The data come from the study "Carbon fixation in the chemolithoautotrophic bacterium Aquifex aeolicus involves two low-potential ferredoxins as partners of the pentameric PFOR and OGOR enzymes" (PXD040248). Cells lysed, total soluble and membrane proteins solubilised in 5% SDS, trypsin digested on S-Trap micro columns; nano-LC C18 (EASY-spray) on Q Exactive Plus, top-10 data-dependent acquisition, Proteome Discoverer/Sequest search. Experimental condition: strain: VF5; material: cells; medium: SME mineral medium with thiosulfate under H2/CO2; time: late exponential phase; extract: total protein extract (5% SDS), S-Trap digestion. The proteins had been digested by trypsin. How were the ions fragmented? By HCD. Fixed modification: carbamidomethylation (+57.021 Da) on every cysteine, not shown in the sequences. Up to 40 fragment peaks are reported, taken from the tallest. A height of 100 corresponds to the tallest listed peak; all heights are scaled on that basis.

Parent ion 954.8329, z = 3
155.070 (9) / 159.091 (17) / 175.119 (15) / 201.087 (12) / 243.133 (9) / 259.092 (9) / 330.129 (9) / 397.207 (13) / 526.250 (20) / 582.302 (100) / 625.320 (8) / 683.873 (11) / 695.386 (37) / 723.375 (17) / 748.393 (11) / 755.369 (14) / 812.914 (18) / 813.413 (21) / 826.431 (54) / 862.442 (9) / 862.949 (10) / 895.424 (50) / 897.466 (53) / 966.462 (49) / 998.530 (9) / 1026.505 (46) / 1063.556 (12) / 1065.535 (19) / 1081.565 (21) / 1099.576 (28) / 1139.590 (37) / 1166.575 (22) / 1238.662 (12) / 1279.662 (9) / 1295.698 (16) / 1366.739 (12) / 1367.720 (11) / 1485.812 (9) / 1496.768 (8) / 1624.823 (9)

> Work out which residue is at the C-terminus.
Arginine (R)

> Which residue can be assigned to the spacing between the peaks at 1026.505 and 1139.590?
Spacing 113.085 -> leucine or isoleucine (L/I), residue mass 113.084.

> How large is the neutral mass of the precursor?
2861.477 Da, from (m/z − 1.00728) × 3.

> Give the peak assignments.
175.12,y1
582.30,y4
695.39,y5
1026.51,y8
1139.59,y9
1238.66,y10
998.53,b9
1099.58,b10
1295.70,b12
1366.74,b13
683.87,b13²⁺
748.39,b14²⁺
1624.82,b15
812.91,b15²⁺
862.44,b16²⁺
1081.57,b10-H2O
201.09,int AE
243.13,int LE
259.09,int EE
330.13,int AEE
397.21,int PVAE
526.25,int PVAEE
625.32,int PVAEEV
813.41,b15²⁺ 13C
862.95,b16²⁺ 13C

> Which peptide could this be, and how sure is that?
VVYVDHIATTPVAEEVLEAMLPYFR
Estimated probability: 0.99